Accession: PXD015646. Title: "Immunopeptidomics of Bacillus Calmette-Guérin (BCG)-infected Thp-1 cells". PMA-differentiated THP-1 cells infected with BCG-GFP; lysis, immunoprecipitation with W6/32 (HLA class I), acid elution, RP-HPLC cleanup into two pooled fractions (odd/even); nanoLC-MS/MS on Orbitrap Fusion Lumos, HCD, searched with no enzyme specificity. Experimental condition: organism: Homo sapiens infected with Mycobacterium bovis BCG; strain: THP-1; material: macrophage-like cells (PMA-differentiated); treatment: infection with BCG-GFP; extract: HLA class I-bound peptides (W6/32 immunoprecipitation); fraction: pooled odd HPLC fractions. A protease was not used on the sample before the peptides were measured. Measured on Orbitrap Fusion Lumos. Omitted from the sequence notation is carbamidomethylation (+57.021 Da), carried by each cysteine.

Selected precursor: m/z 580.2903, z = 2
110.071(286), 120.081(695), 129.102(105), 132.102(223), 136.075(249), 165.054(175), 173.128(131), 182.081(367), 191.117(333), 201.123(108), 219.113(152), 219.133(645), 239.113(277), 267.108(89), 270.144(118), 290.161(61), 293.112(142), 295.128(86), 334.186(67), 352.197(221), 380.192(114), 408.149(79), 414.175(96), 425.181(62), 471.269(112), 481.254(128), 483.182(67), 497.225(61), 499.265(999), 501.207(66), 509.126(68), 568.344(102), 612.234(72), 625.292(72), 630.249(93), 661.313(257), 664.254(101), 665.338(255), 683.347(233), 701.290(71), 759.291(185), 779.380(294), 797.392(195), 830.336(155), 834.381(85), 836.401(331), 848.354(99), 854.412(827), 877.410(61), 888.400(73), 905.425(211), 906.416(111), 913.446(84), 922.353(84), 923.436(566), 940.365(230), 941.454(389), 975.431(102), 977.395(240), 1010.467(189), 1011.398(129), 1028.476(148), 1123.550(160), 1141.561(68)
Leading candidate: HTIFPSNGSSL
Reliability: high
Formula: C51H78N14O17
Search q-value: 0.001
Protein match: Leucine-rich repeat transmembrane protein FLRT1 (FLRT1, Q9NZU1)
Position in protein: 636-646
What each peak is: 132.102: y1 +L; 219.133: y2 +S; 661.313: y7; 239.113: b2 +HT; 352.197: b3 +I; 499.265: b4 +F; 683.347: b6 +PS; 797.392: b7 +N; 854.412: b8 +G; 1028.476: b10 +SS; 201.123: y2-H2O; 334.186: b3-H2O; 481.254: b4-H2O; 665.338: b6-H2O; 779.380: b7-H2O; 836.401: b8-H2O; 923.436: b9-H2O; 1010.467: b10-H2O; 471.269: a4; 110.071: immonium H; 120.081: immonium F